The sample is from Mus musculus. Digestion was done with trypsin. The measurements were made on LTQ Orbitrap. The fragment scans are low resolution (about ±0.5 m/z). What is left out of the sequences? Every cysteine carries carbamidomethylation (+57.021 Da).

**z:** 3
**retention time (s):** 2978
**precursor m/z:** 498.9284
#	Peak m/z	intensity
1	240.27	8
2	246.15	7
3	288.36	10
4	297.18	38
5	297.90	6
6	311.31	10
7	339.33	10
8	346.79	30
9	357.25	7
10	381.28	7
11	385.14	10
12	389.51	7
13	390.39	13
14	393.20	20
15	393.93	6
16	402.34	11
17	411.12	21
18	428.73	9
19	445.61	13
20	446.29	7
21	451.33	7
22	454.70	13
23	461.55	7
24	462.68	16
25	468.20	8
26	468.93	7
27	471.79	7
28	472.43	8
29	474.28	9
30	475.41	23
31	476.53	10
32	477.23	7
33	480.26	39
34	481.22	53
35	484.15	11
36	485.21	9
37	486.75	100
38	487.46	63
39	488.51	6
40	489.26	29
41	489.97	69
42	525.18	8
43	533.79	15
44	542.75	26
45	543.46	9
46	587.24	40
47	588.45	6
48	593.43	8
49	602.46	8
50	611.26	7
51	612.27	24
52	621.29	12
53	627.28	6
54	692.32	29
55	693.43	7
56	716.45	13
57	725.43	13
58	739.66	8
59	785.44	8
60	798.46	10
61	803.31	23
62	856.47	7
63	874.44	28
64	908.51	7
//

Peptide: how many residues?
Residues: 13.

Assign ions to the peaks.
587.24 (y5), 346.79 (b6++), 692.32 (b6), 874.44 (y8), 542.75 (y10++), 803.31 (y7), 411.12 (b3), 393.20 (b3-H2O or y7-H2O++), 716.45 (y6), 454.70 (b8++), 390.39 (b7++), 445.61 (y12+++ or b8-H2O++), 621.29 (b5), 402.34 (y7++), 311.31 (b5++), 339.33 (y3), 468.20 (y4-H2O), 240.27 (y2), 611.26 (y11++), 908.51 (b8), 856.47 (y8-H2O), 693.43 (b6 iso1), 246.15 (a2)

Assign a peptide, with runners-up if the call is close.
CLHPLASETFVSK(+6)
Posterior probability: 99%

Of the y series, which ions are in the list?
y2, y3, y5, y6, y7, y8, y10 and y11.

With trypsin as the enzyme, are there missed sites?
None present.